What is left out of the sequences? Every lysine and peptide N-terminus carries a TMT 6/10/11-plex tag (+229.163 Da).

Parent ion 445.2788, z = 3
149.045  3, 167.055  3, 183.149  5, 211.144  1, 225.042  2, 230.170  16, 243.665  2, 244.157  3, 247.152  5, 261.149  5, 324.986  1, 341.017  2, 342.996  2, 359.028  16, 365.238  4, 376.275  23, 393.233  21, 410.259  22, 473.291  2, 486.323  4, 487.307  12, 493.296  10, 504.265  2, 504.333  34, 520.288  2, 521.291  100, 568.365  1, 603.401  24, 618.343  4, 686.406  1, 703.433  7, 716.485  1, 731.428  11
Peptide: YQPLVQK
Match confidence: 99%
Mods: only the fixed ones
Elemental formula: C57[13C]8H106N12[15N]2O15
Theoretical neutral mass: 1332.8171 Da
Intensity explained: 80%
Backbone bonds with an ion: 6 of 6
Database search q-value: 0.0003
Protein match: Probable transaldolase (Taldo, Q9W1G0)
Location: 58-64
Taxon: Drosophila melanogaster
Measured neutral mass: 1332.815 Da
Explained peaks:
149.045  3 <unknown>, 167.055  3 <unknown>, 183.149  5 <int PL-CO>, 211.144  1 <int PL>, 225.042  2 <unknown>, 230.170  16 <tag ion>, 243.665  2 <unknown>, 244.157  3 <y2-NH3++>, 247.152  5 <unknown>, 261.149  5 <unknown>, 324.986  1 <unknown>, 341.017  2 <unknown>, 342.996  2 <unknown>, 359.028  16 <unknown>, 365.238  4 <a1>, 376.275  23 <y1>, 393.233  21 <b1>, 410.259  22 <unknown>, 473.291  2 <unknown>, 486.323  4 <y2-H2O>, 487.307  12 <y2-NH3>, 493.296  10 <a2>, 504.265  2 <b2-NH3>, 504.333  34 <y2>, 520.288  2 <unknown>, 521.291  100 <b2>, 568.365  1 <unknown>, 603.401  24 <y3>, 618.343  4 <b3>, 686.406  1 <unknown>, 703.433  7 <a4>, 716.485  1 <y4>, 731.428  11 <b4>

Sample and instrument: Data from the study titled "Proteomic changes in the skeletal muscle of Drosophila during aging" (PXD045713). The biological source of the sample is Drosophila melanogaster. The sample: run type: fraction series; strain: w1118; material: thorax (skeletal muscle), male; mixed conditions: age 1 week and 8 weeks; fraction: 3. Digest: trypsin. The peptide ions were fragmented by HCD; the mass spectrometer was Orbitrap Fusion.